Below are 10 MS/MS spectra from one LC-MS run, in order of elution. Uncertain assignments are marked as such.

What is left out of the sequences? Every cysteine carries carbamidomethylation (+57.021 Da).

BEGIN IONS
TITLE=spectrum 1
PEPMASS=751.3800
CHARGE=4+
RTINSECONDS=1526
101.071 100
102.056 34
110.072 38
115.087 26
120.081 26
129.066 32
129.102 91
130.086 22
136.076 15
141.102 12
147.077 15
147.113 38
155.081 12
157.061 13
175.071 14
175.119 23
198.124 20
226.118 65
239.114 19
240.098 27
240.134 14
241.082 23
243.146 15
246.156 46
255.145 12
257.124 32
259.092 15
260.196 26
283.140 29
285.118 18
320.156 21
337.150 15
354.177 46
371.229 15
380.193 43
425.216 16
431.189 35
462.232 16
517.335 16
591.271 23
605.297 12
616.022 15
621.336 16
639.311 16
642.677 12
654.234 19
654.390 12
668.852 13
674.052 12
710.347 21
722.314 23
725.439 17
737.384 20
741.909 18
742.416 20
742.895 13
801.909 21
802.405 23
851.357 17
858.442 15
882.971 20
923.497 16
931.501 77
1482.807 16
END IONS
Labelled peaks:
m/z 147.113: y1 +K
m/z 260.196: y2 +I
m/z 517.335: y4 +KE
m/z 654.390: y5 +H
m/z 1482.807: y13
m/z 741.909: y13++
m/z 882.971: y16++ +PGQ
m/z 931.501: y17++ +P
m/z 621.336: y17+++
m/z 175.071: b2 +SS
m/z 431.189: b4 +QQ
m/z 129.102: y1-H2O
m/z 130.086: y1-NH3
m/z 371.229: y3-H2O
m/z 157.061: b2-H2O
m/z 285.118: b3-H2O
m/z 147.077: a2
m/z 283.140: internal PGQ
m/z 354.177: internal QQP
m/z 380.193: internal PPGQ
m/z 101.071: Imm-Q
m/z 102.056: Imm-E
m/z 110.072: Imm-H
m/z 120.081: Imm-F
m/z 742.416: y13++ 13C
Peptide: SSQQPSTPQ[Deamidated]QAPPGQPQQGTFVAHKEIK - 45%; alternatively SSQQPSTPQQ[Deamidated]APPGQPQQGTFVAHKEIK - 35%

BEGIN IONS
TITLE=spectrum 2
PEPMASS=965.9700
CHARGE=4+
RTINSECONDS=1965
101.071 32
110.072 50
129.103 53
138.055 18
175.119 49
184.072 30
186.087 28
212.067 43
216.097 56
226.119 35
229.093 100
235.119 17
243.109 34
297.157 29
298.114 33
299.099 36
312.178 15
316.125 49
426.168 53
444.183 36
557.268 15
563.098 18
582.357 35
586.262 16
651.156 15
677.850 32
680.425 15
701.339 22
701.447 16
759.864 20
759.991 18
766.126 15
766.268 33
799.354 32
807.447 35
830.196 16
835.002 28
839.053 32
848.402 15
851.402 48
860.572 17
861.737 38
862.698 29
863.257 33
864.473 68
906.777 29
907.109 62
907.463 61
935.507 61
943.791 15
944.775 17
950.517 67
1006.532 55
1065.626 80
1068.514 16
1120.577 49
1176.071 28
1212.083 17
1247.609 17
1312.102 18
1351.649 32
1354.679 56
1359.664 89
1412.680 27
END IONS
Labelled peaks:
m/z 175.119: y1 +R
m/z 807.447: y7
m/z 864.473: y8 +G
m/z 935.507: y9 +A
m/z 1006.532: y10 +A
m/z 1120.577: y11 +N
m/z 1354.679: y13 +PH
m/z 677.850: y13++
m/z 1068.514: y20++
m/z 1176.071: y23++ +AGS
m/z 1359.664: y27++
m/z 906.777: y27+++
m/z 229.093: b2 +NN
m/z 316.125: b3 +S
m/z 444.183: b4 +Q
m/z 557.268: b5 +I
m/z 212.067: b2-NH3
m/z 298.114: b3-H2O
m/z 299.099: b3-NH3
m/z 426.168: b4-H2O
m/z 186.087: internal GQ
m/z 216.097: internal SQ
m/z 226.119: internal QP
m/z 235.119: internal PH
m/z 243.109: internal QN
m/z 297.157: internal PQA
m/z 101.071: Imm-Q
m/z 110.072: Imm-H
m/z 907.109: y27+++ 13C
Peptide: NNSQIASGQNQPQAAAGSHQLSMGQPHNAAGPSPHTLR isolated at M+1 - 90%

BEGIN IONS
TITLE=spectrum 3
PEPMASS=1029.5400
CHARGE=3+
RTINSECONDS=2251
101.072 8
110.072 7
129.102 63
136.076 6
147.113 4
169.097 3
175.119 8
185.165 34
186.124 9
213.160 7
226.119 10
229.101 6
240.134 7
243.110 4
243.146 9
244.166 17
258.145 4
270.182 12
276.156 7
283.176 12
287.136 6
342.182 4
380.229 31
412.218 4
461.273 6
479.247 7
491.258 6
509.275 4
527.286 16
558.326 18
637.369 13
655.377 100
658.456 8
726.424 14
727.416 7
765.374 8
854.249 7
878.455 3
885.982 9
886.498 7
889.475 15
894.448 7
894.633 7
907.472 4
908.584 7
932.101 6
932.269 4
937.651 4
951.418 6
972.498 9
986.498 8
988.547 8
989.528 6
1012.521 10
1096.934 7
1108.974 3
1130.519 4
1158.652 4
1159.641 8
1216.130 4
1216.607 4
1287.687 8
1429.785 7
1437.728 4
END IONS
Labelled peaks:
m/z 147.113: y1 +K
m/z 276.156: y2 +E
m/z 461.273: y4 +GK
m/z 558.326: y5 +P
m/z 655.377: y6 +P
m/z 889.475: y8 +YA
m/z 988.547: y9 +V
m/z 1158.652: y11 +GL
m/z 1287.687: y12 +E
m/z 213.160: b2 +VI
m/z 270.182: b3 +G
m/z 129.102: y1-H2O
m/z 258.145: y2-H2O
m/z 637.369: y6-H2O
m/z 283.176: b6-H2O++
m/z 185.165: a2
m/z 169.097: internal AP
m/z 186.124: internal GK
m/z 243.110: internal NQ
m/z 243.146: internal NK
m/z 380.229: internal PPGK
m/z 412.218: internal PGKE
m/z 509.275: internal PPGKE
m/z 101.072: Imm-Q
m/z 136.076: Imm-Y
Peptide: VIGANKNQEEEKSGKWEGLVYAPPGKEK isolated at M+1 - 85%

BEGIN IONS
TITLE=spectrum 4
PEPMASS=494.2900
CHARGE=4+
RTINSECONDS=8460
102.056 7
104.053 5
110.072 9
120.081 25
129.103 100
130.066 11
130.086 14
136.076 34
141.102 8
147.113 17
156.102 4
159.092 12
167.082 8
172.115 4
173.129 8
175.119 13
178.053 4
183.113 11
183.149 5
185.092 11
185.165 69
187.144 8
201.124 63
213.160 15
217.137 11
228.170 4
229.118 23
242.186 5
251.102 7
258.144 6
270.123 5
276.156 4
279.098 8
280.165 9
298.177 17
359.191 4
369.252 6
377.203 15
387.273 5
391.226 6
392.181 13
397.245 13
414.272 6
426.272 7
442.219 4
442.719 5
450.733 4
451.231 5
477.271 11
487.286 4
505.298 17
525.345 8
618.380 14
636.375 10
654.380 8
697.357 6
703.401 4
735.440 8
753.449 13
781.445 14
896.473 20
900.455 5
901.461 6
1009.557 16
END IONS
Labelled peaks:
m/z 147.113: y1 +K
m/z 276.156: y2 +E
m/z 377.203: y3 +T
m/z 505.298: y4 +K
m/z 618.380: y5 +L
m/z 781.445: y6 +Y
m/z 391.226: y6++
m/z 896.473: y7 +D
m/z 1009.557: y8 +I
m/z 703.401: y12++
m/z 213.160: b2 +LV
m/z 753.449: b7
m/z 735.440: b13++
m/z 129.103: y1-H2O
m/z 130.086: y1-NH3
m/z 258.144: y2-H2O
m/z 130.066: y2-NH3++
m/z 359.191: y3-H2O
m/z 487.286: y4-H2O
m/z 185.165: a2
m/z 280.165: internal PSL-H2O
m/z 298.177: internal PSL
m/z 392.181: internal IDY
m/z 397.245: internal PSLV
m/z 426.272: internal KPSL
m/z 102.056: Imm-E
m/z 136.076: Imm-Y
Peptide: LVEVKPSLVIDYLKTEK - 90%

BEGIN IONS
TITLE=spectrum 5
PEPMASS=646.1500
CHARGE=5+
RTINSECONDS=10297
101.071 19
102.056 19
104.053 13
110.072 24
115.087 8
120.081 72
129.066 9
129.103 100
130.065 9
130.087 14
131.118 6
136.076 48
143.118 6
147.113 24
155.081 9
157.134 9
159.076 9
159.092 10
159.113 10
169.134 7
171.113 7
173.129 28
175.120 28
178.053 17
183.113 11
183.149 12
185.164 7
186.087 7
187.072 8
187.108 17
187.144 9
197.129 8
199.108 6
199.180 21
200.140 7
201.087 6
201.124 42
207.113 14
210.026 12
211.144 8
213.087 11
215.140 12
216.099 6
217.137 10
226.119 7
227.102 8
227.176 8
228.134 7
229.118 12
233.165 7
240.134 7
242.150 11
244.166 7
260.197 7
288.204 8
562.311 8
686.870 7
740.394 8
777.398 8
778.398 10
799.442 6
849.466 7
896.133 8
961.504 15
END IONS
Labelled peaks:
m/z 147.113: y1 +K
m/z 260.197: y2 +L
m/z 159.113: y3++ +G
m/z 849.466: y9
m/z 187.108: b2 +VS
m/z 129.103: y1-H2O
m/z 130.087: y1-NH3
m/z 101.071: Imm-Q
m/z 102.056: Imm-E
m/z 110.072: Imm-H
Peptide: VSLLQGDLSEKEASLLDLKEHASSLASSGLK isolated at M+1 - 60%

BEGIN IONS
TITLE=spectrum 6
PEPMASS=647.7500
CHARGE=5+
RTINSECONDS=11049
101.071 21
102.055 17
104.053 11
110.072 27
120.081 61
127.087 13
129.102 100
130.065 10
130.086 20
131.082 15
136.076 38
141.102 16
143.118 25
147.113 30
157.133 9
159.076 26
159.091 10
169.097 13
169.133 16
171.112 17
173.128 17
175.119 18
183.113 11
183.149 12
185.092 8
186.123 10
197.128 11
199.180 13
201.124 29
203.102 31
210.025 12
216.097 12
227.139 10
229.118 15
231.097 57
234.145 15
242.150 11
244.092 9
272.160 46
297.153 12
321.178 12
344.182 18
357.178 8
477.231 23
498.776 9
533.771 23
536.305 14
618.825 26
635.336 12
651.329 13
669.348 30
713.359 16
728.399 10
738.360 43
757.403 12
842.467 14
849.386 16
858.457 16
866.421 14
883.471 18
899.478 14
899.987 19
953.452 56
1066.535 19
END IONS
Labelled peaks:
m/z 147.113: y1 +K
m/z 234.145: y2 +S
m/z 321.178: y3 +S
m/z 536.305: y5 +SK
m/z 651.329: y6 +D
m/z 738.360: y7 +S
m/z 866.421: y8 +Q
m/z 953.452: y9 +S
m/z 477.231: y9++
m/z 1066.535: y10 +L
m/z 533.771: y10++
m/z 618.825: y12++ +GL
m/z 669.348: y13++ +T
m/z 231.097: b2 +TE
m/z 344.182: b3 +L
m/z 757.403: b7
m/z 858.457: b8 +T
m/z 728.399: b13++
m/z 842.467: b15++ +LD
m/z 899.478: b16++ +N
m/z 129.102: y1-H2O
m/z 130.086: y1-NH3
m/z 849.386: y8-NH3
m/z 203.102: a2
m/z 131.082: internal TG-CO
m/z 143.118: internal GL-CO
m/z 159.076: internal TG
m/z 171.112: internal GL
m/z 173.128: internal VT-CO
m/z 183.113: internal VT-H2O
m/z 201.124: internal VT
m/z 216.097: internal SQ
m/z 229.118: internal VE
m/z 242.150: internal LQ
m/z 272.160: internal TGL
m/z 357.178: internal QVE
m/z 101.071: Imm-Q
m/z 102.055: Imm-E
m/z 899.987: b16++ 13C
Peptide: TELADKVTKLQVELDNVTGLLSQSDSKSSK isolated at M+1 - 90%

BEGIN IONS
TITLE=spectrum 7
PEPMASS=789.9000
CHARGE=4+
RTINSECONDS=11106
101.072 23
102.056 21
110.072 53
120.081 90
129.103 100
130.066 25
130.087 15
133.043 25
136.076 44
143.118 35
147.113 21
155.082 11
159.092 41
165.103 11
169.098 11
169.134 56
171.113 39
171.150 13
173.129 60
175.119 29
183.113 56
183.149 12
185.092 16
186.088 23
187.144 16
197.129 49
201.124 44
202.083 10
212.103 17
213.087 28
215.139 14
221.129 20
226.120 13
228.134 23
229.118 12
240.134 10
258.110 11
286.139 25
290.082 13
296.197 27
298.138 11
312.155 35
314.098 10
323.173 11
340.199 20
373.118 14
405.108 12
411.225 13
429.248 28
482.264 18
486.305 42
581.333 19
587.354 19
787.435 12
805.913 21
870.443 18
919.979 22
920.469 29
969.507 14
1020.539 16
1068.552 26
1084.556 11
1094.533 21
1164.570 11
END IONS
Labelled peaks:
m/z 147.113: y1 +K
m/z 486.305: y4 +PNK
m/z 587.354: y5 +T
m/z 787.435: y7 +AE
m/z 1094.533: y9 +CF
m/z 805.913: y14++
m/z 870.443: y15++ +E
m/z 919.979: y16++ +V
m/z 969.507: y17++ +V
m/z 1084.556: y19++ +ET
m/z 1164.570: y20++ +C
m/z 171.113: b2 +VA
m/z 286.139: b3 +D
m/z 482.264: b5 +PV
m/z 581.333: b6 +V
m/z 129.103: y1-H2O
m/z 130.087: y1-NH3
m/z 143.118: a2
m/z 296.197: internal PVV
m/z 312.155: internal DPV
m/z 340.199: internal PNK
m/z 411.225: internal DPVV
m/z 102.056: Imm-E
m/z 120.081: Imm-F
m/z 133.043: Imm-C(cam)
Peptide: VADPVVTFCETVVETSSLKCFAETPNKK - 90%

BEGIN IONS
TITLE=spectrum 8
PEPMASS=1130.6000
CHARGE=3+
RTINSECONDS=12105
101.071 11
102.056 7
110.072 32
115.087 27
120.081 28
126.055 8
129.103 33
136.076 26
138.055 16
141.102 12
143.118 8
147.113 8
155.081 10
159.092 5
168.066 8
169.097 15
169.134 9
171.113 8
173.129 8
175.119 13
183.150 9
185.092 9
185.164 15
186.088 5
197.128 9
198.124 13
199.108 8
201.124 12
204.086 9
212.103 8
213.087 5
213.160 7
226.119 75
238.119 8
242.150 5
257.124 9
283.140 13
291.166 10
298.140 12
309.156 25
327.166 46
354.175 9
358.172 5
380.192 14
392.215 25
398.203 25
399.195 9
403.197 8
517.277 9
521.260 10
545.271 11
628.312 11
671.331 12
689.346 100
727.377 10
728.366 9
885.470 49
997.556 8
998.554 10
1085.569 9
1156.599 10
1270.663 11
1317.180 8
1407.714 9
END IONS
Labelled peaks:
m/z 147.113: y1 +K
m/z 291.166: y3 +GS
m/z 392.215: y4 +T
m/z 521.260: y5 +E
m/z 689.346: y7 +PA
m/z 885.470: y9 +PV
m/z 998.554: y10 +L
m/z 1085.569: y11 +S
m/z 1270.663: y13 +NA
m/z 1407.714: y14 +H
m/z 213.160: b2 +LV
m/z 129.103: y1-H2O
m/z 671.331: y7-H2O
m/z 185.164: a2
m/z 242.150: internal AVA
m/z 257.124: internal ANA
m/z 298.140: internal PAE
m/z 309.156: internal PQT-H2O
m/z 327.166: internal PQT
m/z 358.172: internal TANA
m/z 398.203: internal PQTA
m/z 545.271: internal PQTAF
m/z 101.071: Imm-Q
m/z 102.056: Imm-E
m/z 110.072: Imm-H
m/z 120.081: Imm-F
Peptide: LVPQTAFTVTANAVANAAIQHNASLPVPAETGSK isolated at M+1 - 50%; alternatively LVPQTAFTVTAN[Deamidated]AVANAAIQHNASLPVPAETGSK - 15%; alternatively LVPQTAFTVTANAVAN[Deamidated]AAIQHNASLPVPAETGSK - 15%; alternatively LVPQTAFTVTANAVANAAIQ[Deamidated]HNASLPVPAETGSK - 5%

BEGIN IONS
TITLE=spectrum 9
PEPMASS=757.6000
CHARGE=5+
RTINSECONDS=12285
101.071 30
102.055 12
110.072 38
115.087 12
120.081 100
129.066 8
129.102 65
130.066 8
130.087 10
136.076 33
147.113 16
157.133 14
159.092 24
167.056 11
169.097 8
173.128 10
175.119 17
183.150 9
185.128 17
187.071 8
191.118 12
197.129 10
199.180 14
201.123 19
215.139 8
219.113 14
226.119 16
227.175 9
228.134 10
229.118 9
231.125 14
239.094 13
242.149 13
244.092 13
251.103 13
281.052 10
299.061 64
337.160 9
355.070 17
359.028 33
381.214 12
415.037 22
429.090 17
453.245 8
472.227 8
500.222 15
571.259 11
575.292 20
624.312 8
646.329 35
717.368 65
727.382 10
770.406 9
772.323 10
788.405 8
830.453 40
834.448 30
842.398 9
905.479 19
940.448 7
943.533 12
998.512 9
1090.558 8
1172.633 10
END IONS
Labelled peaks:
m/z 147.113: y1 +K
m/z 381.214: y3 +YA
m/z 575.292: y5 +GH
m/z 646.329: y6 +A
m/z 717.368: y7 +A
m/z 830.453: y8 +I
m/z 943.533: y9 +L
m/z 772.323: b6
m/z 842.398: b14++
m/z 998.512: b17++ +KIA
m/z 1090.558: b19++ +AL
m/z 727.382: b19+++
m/z 129.102: y1-H2O
m/z 130.087: y1-NH3
m/z 201.123: y2-NH3
m/z 337.160: internal AAGH
m/z 101.071: Imm-Q
m/z 102.055: Imm-E
m/z 110.072: Imm-H
m/z 120.081: Imm-F
m/z 136.076: Imm-Y
Peptide: KHEDFDKAINVQEEKIAALQAFADQLIAAGHYAK isolated at M+1 - 90%

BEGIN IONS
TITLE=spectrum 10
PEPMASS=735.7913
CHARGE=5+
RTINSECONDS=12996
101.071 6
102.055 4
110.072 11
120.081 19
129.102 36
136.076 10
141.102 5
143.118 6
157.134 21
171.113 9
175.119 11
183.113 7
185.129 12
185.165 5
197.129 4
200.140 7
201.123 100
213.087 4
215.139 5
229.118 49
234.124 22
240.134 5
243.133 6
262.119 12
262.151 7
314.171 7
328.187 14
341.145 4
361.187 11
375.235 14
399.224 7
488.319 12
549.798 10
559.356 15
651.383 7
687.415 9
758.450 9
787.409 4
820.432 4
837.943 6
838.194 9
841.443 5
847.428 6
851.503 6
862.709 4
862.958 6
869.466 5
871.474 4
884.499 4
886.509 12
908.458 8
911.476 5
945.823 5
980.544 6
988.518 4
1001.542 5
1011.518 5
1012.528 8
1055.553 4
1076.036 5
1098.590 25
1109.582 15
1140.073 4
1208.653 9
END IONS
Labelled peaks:
m/z 175.119: y1 +R
m/z 262.151: y2 +S
m/z 375.235: y3 +L
m/z 488.319: y4 +I
m/z 559.356: y5 +A
m/z 687.415: y6 +Q
m/z 758.450: y7 +A
m/z 886.509: y8 +Q
m/z 1001.542: y9 +D
m/z 1098.590: y10 +P
m/z 549.798: y10++
m/z 847.428: y15++
m/z 911.476: y16++ +K
m/z 1011.518: y18++ +AE
m/z 1076.036: y19++ +E
m/z 945.823: y25+++
m/z 988.518: y26+++ +K
m/z 229.118: b2 +DL
m/z 328.187: b3 +V
m/z 399.224: b4 +A
m/z 201.123: a2
m/z 143.118: internal VA-CO
m/z 157.134: internal AI-CO
m/z 171.113: internal VA
m/z 185.129: internal AI
m/z 200.140: internal AK
m/z 213.087: internal PD
m/z 215.139: internal IE-CO
m/z 243.133: internal IE
m/z 314.171: internal AIE
m/z 341.145: internal PDQ
m/z 101.071: Imm-Q
m/z 102.055: Imm-E
m/z 110.072: Imm-H
Peptide: DLVAIEAKLSDLQKEAEKLESEHPDQAQAILSR - 99%

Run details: Origin (species): Homo sapiens. The sample: material: peripheral blood mononuclear cells; treatment: inflammatory stimulation; extract: nuclear proteins; method: Q Exactive LC-MS/MS. Digestion enzyme: trypsin. How were the ions fragmented? By HCD.